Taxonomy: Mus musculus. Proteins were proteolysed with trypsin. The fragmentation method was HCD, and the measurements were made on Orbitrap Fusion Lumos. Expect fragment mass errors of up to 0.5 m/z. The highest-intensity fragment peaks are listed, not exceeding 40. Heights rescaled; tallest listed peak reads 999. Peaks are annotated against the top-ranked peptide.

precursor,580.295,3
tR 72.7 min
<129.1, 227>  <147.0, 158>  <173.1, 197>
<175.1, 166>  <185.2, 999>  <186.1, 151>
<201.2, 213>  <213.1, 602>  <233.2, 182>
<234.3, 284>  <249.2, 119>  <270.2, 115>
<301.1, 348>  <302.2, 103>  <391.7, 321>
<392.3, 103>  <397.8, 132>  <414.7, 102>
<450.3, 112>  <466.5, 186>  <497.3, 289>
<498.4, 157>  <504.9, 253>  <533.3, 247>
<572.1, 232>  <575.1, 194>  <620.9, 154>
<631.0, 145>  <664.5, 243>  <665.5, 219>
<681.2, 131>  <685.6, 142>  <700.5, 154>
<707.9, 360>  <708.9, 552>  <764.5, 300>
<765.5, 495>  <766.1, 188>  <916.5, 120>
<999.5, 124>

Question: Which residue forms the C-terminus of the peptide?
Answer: R = arginine.

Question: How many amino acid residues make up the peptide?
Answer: Peptide length = 15 residues.

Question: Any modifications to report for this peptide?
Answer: No, there is none to report.

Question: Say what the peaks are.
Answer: 175.1 -> y1; 185.2 -> y3++; 497.3 -> y4; 249.2 -> y4++; 620.9 -> y11++; 685.6 -> y12++

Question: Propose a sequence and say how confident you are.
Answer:
1. QQIENMTQLVGQHGR [good]

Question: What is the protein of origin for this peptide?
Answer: Coiled-coil domain-containing protein 158 (Ccdc158, Q8CDI6), residues 568 to 582.

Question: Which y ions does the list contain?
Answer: y1, y3, y4, y11 and y12.